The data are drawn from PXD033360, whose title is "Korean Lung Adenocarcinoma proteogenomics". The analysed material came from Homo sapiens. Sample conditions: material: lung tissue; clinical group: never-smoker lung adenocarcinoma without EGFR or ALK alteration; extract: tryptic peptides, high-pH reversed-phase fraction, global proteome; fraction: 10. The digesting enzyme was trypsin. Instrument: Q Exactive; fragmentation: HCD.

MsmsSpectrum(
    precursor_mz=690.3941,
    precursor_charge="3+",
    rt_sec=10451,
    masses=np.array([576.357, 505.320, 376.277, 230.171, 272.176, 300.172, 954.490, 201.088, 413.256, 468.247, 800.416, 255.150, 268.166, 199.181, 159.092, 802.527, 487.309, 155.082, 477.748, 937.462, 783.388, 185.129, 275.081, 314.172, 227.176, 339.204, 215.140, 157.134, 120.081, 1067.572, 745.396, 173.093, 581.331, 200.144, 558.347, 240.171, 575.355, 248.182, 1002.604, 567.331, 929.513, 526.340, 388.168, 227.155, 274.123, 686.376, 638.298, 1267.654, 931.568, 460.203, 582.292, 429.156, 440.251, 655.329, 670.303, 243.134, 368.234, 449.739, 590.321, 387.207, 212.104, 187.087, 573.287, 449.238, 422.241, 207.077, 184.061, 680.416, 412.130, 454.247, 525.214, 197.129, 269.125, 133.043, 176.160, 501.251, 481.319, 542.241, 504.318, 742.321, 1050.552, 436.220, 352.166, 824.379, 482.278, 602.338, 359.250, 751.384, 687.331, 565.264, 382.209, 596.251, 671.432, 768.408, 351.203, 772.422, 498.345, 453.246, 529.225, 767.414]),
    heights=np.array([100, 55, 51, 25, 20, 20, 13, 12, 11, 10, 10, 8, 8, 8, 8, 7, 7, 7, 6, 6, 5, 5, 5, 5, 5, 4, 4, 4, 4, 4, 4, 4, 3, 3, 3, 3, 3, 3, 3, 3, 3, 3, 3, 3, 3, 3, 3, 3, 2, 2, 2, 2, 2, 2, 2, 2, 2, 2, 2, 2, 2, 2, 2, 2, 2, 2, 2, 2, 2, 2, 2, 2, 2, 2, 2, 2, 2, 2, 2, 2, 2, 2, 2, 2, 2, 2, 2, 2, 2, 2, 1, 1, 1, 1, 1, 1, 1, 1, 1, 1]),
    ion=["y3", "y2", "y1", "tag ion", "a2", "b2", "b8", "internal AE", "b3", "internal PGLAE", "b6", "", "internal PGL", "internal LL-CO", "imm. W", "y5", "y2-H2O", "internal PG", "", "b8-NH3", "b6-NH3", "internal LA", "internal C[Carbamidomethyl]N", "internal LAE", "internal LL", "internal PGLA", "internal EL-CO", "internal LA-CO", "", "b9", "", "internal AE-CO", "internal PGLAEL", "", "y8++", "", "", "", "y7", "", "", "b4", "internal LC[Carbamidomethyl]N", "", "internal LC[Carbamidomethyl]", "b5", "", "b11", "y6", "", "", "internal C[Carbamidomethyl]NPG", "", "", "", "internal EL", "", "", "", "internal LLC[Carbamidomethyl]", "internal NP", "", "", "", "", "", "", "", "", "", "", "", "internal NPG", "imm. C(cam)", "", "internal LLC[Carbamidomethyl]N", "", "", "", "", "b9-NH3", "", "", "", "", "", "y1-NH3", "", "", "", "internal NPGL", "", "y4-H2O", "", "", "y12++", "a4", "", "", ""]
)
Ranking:
1. WLLLC[Carbamidomethyl]NPGLAELIAEK[TMT6plex] (99%)
Calculated monoisotopic mass: 2068.1594 Da
Error: +0.5 ppm
Share of listed intensity explained: 81%
Bonds covered: 12 of 15
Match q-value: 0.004